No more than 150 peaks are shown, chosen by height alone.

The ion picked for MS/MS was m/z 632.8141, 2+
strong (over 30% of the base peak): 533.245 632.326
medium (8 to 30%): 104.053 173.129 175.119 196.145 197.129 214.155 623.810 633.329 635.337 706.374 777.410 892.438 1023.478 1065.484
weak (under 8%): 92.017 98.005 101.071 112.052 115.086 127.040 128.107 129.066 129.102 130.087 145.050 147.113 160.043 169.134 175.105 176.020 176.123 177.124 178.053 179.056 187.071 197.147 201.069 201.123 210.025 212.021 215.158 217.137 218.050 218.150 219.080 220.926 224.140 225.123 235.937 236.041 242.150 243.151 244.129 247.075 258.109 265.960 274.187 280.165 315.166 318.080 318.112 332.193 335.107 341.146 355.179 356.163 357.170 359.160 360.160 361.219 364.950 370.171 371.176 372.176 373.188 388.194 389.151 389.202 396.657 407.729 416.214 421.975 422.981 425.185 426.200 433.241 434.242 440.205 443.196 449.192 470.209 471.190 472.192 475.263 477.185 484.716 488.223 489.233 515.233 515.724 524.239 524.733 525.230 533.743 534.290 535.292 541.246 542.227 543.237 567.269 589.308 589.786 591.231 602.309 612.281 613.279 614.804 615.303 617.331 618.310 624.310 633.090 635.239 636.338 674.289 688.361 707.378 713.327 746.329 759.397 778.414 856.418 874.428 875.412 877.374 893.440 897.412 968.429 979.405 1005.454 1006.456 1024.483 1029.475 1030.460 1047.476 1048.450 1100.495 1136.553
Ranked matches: {"QIMDAATTTNAK": "almost certain"}
Modifications: none
Molecular formula: C51H89N15O20S
Theoretical neutral mass: 1263.6129 Da
Error: +0.6 ppm
Intensity explained: 38%
Cleavages seen: 11 of 11
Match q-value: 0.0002
Measured neutral mass: 1263.614 Da
Assignments: 101.071 is a1; 104.053 is M immonium; 129.102 is y1-H2O; 130.087 is y1-NH3; 147.113 is y1; 187.071 is int. DA; 201.123 is y2-NH3; 214.155 is a2; 215.158 is a2 13C; 218.150 is y2; 219.080 is int. MD-CO; 224.140 is b2-H2O; 225.123 is b2-NH3; 242.150 is b2; 243.151 is b2 13C; 244.129 is int. AAT; 247.075 is int. MD; 258.109 is int. DAA; 315.166 is y3-NH3; 318.112 is int. MDA; 332.193 is y3; 355.179 is b3-H2O; 356.163 is b3-NH3; 360.160 is int. IMD; 373.188 is b3; 389.151 is int. MDAA; 416.214 is y4-NH3; 433.241 is y4; 434.242 is y4 13C; 470.209 is b4-H2O; 471.190 is b4-NH3; 472.192 is b4-NH3 13C; 488.223 is b4; 534.290 is y5; 535.292 is y5 13C; 541.246 is b5-H2O; 542.227 is b5-NH3; 612.281 is b6-H2O; 613.279 is b6-H2O 13C; 617.331 is y6-H2O; 618.310 is y6-NH3; 623.810 is p-H2O²⁺; 624.310 is p-H2O²⁺ 13C; 635.337 is y6; 636.338 is y6 13C; 688.361 is y7-H2O; 706.374 is y7; 707.378 is y7 13C; 713.327 is b7-H2O; 759.397 is y8-H2O; 777.410 is y8; 778.414 is y8 13C; 874.428 is y9-H2O; 875.412 is y9-NH3; 892.438 is y9; 893.440 is y9 13C; 1023.478 is y10; 1024.483 is y10 13C; 1029.475 is b10-H2O; 1030.460 is b10-NH3; 1047.476 is b10; 1100.495 is b11-H2O; 1136.553 is y11

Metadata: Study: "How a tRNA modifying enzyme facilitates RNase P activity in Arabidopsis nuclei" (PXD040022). Taxon: Nicotiana benthamiana. The study examines protein partners of Arabidopsis nuclear RNase P and RNase Z, focusing on the tRNA methyltransferase TRM1A. Tagged Arabidopsis TRM1A (CFP-HA) was transiently expressed in Nicotiana benthamiana leaves, alone or together with FLAG-tagged nuclear RNase Z (TRZ3), and co-purifying proteins were identified by immunoprecipitation and mass spectrometry in triplicate. Conditions of this sample: material: leaves; extract: immunoprecipitation. The peptides result from digestion with trypsin. Instrument of acquisition: Q Exactive.